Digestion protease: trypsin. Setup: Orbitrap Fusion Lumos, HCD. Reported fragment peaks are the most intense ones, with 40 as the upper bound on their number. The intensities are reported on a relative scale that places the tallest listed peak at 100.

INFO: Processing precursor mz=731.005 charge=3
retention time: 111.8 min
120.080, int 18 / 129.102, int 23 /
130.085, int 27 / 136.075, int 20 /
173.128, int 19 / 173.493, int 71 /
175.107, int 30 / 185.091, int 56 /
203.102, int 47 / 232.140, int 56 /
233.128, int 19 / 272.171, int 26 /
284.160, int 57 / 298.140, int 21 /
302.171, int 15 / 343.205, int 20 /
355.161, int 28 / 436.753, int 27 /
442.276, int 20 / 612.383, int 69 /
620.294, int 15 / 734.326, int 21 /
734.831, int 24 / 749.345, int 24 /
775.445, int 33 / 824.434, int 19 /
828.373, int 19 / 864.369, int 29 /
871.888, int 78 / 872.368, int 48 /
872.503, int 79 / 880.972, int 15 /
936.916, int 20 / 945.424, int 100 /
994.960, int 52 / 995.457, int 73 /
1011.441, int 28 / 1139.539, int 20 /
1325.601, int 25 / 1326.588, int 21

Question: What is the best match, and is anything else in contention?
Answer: TTVFSCNLGEKFDETTADGR
Confidence: 0.99
Could also be: n/a

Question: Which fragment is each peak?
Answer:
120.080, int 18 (Imm-F) / 129.102, int 23 (none) /
130.085, int 27 (none) / 136.075, int 20 (none) /
173.128, int 19 (none) / 173.493, int 71 (none) /
175.107, int 30 (a2) / 185.091, int 56 (b2-H2O) /
203.102, int 47 (b2) / 232.140, int 56 (y2) /
233.128, int 19 (none) / 272.171, int 26 (none) /
284.160, int 57 (b3-H2O) / 298.140, int 21 (none) /
302.171, int 15 (b3) / 343.205, int 20 (none) /
355.161, int 28 (none) / 436.753, int 27 (none) /
442.276, int 20 (none) / 612.383, int 69 (none) /
620.294, int 15 (y6) / 734.326, int 21 (none) /
734.831, int 24 (none) / 749.345, int 24 (y7) /
775.445, int 33 (none) / 824.434, int 19 (none) /
828.373, int 19 (y15^2) / 864.369, int 29 (y8) /
871.888, int 78 (y16^2) / 872.368, int 48 (none) /
872.503, int 79 (none) / 880.972, int 15 (none) /
936.916, int 20 (y17-NH3^2) / 945.424, int 100 (y17^2) /
994.960, int 52 (y18^2) / 995.457, int 73 (y18^2+i) /
1011.441, int 28 (y9) / 1139.539, int 20 (y10) /
1325.601, int 25 (y12) / 1326.588, int 21 (none)

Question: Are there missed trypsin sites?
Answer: Missed sites: 1, after K11.